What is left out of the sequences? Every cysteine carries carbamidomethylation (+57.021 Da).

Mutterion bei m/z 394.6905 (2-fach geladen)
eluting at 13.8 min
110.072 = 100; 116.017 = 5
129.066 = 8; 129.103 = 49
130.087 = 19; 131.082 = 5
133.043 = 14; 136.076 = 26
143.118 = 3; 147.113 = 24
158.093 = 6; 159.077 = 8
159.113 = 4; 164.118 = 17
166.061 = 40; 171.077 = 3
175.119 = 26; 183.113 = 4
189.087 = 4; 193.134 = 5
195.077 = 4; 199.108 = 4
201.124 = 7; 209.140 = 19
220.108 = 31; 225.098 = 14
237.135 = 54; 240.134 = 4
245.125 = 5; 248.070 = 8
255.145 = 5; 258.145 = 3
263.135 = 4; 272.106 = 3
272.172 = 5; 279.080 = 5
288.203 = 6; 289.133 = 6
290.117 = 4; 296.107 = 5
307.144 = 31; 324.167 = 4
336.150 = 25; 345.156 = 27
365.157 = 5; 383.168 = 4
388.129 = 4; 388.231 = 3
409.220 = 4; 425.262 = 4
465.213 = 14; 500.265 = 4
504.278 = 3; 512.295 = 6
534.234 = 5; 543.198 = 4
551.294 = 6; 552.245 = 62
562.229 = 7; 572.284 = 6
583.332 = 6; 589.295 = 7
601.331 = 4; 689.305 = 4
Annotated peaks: 110.072 (Imm-H), 129.103 (y1-H2O+), 130.087 (y1-NH3+), 131.082 (internal SA-CO), 133.043 (Imm-C(cam)), 147.113 (y1+), 159.077 (internal SA), 209.140 (a2+), 225.098 (internal HS), 237.135 (b2+), 248.070 (internal SC), 289.133 (y2-H2O+), 290.117 (y2-NH3+), 307.144 (y2+), 324.167 (b3+), 336.150 (y6-H2O++), 345.156 (y6++), 383.168 (internal HSAS), 465.213 (y4+), 534.234 (y5-H2O+), 552.245 (y5+), 689.305 (y6+)
Possible peptides:
- VHSASCK	0.98
Modified residues: only the fixed ones; Elemental formula: C31H53N11O11S; Calculated monoisotopic mass: 787.3647 Da; Precursor error: +2.2 ppm; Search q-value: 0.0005; Species: Mus musculus; Peptide ends: one end was not made by the enzyme; Order taken from the database: A4-S5

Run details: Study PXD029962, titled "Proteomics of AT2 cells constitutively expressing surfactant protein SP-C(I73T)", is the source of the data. The sample was sourced from Mus musculus. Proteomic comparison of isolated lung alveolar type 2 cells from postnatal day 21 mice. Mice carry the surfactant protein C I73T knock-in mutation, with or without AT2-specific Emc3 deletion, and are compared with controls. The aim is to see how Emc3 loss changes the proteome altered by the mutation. Recorded for this sample: strain: C57BL/6J; material: isolated lung alveolar type 2 cells; genotype: wild type (WT/CreERT). Proteolytic enzyme: trypsin. Acquired on Q Exactive HF with HCD.